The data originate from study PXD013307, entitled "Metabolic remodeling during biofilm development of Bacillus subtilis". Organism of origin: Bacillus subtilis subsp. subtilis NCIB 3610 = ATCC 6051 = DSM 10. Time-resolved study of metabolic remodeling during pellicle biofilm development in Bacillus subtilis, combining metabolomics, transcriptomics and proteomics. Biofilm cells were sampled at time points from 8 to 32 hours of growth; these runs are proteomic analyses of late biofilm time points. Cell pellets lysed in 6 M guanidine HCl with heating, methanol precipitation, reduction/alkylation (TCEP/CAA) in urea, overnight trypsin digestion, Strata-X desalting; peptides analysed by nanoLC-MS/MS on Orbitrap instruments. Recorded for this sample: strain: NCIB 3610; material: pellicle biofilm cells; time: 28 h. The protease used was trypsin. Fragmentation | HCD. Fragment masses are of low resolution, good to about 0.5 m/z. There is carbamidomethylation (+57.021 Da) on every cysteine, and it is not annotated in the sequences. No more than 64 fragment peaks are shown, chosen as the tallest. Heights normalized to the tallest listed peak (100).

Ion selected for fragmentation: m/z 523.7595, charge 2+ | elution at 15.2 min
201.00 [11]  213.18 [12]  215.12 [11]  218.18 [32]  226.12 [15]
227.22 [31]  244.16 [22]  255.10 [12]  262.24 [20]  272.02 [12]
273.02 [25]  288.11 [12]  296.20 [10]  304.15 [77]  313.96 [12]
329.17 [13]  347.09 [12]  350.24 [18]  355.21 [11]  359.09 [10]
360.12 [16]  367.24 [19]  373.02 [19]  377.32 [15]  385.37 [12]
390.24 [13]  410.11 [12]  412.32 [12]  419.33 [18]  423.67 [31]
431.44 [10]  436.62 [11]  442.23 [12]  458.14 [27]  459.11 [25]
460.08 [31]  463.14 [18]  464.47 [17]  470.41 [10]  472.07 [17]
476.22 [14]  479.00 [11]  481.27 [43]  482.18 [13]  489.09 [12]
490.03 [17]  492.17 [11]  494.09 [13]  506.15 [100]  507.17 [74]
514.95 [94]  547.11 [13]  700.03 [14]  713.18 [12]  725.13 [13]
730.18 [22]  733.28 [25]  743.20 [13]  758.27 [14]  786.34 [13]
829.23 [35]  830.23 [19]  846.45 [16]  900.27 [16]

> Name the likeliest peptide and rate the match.
  EALGEKDER [high]

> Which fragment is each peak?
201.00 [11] [b2]  213.18 [12] [none]  215.12 [11] [none]  218.18 [32] [none]  226.12 [15] [none]
227.22 [31] [none]  244.16 [22] [none]  255.10 [12] [none]  262.24 [20] [none]  272.02 [12] [none]
273.02 [25] [none]  288.11 [12] [none]  296.20 [10] [b3-H2O]  304.15 [77] [y2]  313.96 [12] [none]
329.17 [13] [none]  347.09 [12] [none]  350.24 [18] [none]  355.21 [11] [none]  359.09 [10] [none]
360.12 [16] [none]  367.24 [19] [none]  373.02 [19] [none]  377.32 [15] [none]  385.37 [12] [none]
390.24 [13] [none]  410.11 [12] [none]  412.32 [12] [none]  419.33 [18] [y3]  423.67 [31] [y7++]
431.44 [10] [none]  436.62 [11] [none]  442.23 [12] [none]  458.14 [27] [none]  459.11 [25] [none]
460.08 [31] [none]  463.14 [18] [none]  464.47 [17] [none]  470.41 [10] [none]  472.07 [17] [none]
476.22 [14] [none]  479.00 [11] [none]  481.27 [43] [none]  482.18 [13] [none]  489.09 [12] [none]
490.03 [17] [none]  492.17 [11] [none]  494.09 [13] [none]  506.15 [100] [none]  507.17 [74] [none]
514.95 [94] [parent-H2O++]  547.11 [13] [y4]  700.03 [14] [none]  713.18 [12] [none]  725.13 [13] [none]
730.18 [22] [none]  733.28 [25] [y6]  743.20 [13] [b7]  758.27 [14] [none]  786.34 [13] [none]
829.23 [35] [none]  830.23 [19] [none]  846.45 [16] [y7]  900.27 [16] [none]